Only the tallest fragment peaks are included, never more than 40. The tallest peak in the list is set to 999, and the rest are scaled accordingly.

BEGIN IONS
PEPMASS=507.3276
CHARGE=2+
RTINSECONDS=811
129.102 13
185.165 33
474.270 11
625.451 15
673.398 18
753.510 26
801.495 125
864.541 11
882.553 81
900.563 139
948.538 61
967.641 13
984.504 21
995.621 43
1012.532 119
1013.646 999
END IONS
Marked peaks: 1013.65 is precursor; 900.56 is y7; 801.50 is y6; 882.55 is b7; 185.17 is a2; 753.51 is b6; 673.40 is y5; 625.45 is b5; 864.54 is b7-H2O
Putative peptide: LVKRKQEL [99%]
Chemical formula: C45H84N14O12; Precursor mass error: +1.3 ppm; Matched intensity: 84%; Bonds covered: 6 of 7; Observed mass: 1012.641 Da; Order taken from the database: R4-K5

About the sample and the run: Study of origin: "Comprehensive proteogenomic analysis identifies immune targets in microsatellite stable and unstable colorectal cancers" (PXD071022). The origin of the sample is Homo sapiens. The sample: material: primary tumor tissue (colon); clinical group: colorectal adenocarcinoma; extract: HLA class I peptides (W6/32 immunoprecipitation). Protease treatment was omitted before the peptides were measured. The instrument in this experiment was Orbitrap Ascend.